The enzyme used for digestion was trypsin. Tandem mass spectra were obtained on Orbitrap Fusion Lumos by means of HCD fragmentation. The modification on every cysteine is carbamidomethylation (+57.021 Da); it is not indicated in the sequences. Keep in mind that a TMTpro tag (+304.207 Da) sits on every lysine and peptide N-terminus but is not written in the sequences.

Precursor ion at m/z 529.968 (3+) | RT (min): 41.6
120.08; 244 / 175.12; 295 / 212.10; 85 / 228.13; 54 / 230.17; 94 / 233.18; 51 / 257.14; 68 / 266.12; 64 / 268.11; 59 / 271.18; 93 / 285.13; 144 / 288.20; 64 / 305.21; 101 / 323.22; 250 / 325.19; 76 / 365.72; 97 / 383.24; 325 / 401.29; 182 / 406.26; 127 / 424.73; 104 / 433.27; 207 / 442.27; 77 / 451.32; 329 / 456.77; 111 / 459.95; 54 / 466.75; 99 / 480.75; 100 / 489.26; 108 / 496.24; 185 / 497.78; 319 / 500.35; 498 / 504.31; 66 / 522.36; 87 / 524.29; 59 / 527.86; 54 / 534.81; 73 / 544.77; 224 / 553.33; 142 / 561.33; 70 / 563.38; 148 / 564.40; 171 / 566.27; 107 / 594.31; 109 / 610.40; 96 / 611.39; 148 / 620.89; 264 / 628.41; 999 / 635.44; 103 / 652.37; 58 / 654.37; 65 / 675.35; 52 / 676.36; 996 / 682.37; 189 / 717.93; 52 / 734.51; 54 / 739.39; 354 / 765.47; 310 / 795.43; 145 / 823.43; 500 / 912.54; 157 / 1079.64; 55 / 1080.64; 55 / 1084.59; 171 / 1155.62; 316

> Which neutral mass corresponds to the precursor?
That works out to 1586.882 Da: (m/z − 1.00728) × 3.

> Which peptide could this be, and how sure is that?
QAGDFHQVIIR
Confidence: high

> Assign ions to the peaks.
175.12	y1
288.20	y2
401.29	y3
500.35	y4
628.41	y5
765.47	y6
383.24	y6²⁺
912.54	y7
456.77	y7²⁺
1084.59	y9
1155.62	y10
433.27	b1
504.31	b2
561.33	b3
676.36	b4
823.43	b5
480.75	b6²⁺
544.77	b7²⁺
594.31	b8²⁺
271.18	y2-NH3
611.39	y5-NH3
795.43	a5
524.29	parent-NH3³⁺
228.13	int QV
257.14	int FH-CO
266.12	int HQ
285.13	int FH
120.08	F immonium
305.21	intact tag

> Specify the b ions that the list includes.
b1, b2, b3, b4, b5, b6, b7 and b8.

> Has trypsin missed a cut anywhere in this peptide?
Count: 0.

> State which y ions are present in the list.
y1, y2, y3, y4, y5, y6, y7, y9 and y10.